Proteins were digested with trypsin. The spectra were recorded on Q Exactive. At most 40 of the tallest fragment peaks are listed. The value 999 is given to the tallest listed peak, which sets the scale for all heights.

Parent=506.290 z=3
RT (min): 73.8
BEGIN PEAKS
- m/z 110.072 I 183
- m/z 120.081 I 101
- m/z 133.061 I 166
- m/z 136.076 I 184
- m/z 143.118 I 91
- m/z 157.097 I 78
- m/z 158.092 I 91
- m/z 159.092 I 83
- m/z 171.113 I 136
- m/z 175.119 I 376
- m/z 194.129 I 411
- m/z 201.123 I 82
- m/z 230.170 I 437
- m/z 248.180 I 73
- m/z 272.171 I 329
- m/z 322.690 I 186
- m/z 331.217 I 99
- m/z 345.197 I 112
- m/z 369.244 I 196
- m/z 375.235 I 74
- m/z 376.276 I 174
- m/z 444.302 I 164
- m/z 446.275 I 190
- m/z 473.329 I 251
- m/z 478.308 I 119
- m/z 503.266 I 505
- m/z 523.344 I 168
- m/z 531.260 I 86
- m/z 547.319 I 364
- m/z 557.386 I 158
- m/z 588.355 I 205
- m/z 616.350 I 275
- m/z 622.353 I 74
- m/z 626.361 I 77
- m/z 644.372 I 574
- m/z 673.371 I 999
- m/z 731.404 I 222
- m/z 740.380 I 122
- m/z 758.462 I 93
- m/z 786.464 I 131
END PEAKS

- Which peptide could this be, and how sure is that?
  {"[TMT6plex]-DTGLGLSPTASLR": "99%"}

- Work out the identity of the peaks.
  175.119 y(1), 375.235 y(3), 446.275 y(4), 547.319 y(5), 644.372 y(6), 322.690 y(6)^2+, 731.404 y(7), 345.197 b(1), 503.266 b(3), 616.350 b(4), 673.371 b(5), 158.092 y(1)-NH3, 626.361 y(6)-H2O, 588.355 a(4), 143.118 int(GL-CO), 171.113 int(GL), 201.123 int(LS), 230.170 tag ion